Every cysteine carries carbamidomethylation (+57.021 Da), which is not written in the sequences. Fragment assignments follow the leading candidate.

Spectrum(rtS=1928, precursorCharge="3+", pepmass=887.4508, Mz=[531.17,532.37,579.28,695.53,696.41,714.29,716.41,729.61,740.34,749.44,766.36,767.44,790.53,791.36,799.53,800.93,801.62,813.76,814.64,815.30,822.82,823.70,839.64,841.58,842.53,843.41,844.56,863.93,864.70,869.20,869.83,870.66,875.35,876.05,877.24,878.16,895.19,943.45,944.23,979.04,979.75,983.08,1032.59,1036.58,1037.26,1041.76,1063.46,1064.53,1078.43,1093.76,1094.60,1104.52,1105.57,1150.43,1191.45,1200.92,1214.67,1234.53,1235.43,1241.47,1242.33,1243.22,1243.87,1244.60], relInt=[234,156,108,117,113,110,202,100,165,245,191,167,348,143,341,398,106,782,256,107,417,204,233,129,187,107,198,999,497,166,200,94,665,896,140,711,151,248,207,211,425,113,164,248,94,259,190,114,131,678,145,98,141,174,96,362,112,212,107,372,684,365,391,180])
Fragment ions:
y4	579.28
y8	1063.46
y11++ +RPD	716.41
y13++ +FV	839.64
y14++ +A	875.35
y15++ +H	943.45
y16++ +A	979.04
y17++ +D	1036.58
y18++ +N	1093.76
y19++ +L	1150.43
y20++ +T	1200.92
y20+++	800.93
b14++	799.53
b18++	1041.76
b21++ +EFK	1243.87
b14-H2O++	790.53
y8 13C	1064.53
Interpretation: EMTLNDAHAFVRPDQIKDEFKR
Estimated confidence: 99%
Modifications: none | Calculated mass: 2659.3177 Da | Mass error: +4.8 ppm | Share of listed intensity explained: 31% | Bonds covered: 12 of 21 | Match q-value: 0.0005 | From protein: Threonine--tRNA ligase (thrS, A0A2T5IQX5) | Protein's organism: Trichococcus patagoniensis | Order not shown by the fragments: E1-M2, F10-V11, R12-D14, Q15-D18, E19-K21

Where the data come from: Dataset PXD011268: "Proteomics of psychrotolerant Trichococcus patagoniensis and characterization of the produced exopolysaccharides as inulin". Derived from Trichococcus patagoniensis. Conditions of this sample: strain: DSM 18806T; material: cells; treatment: growth at 30 °C; extract: French press lysate, in-gel tryptic digest; fraction: gel slice a. The proteins were cleaved with trypsin. Precursors were fragmented using CID; instrument: LTQ Orbitrap. Fragment masses are of low resolution, good to about 0.5 m/z.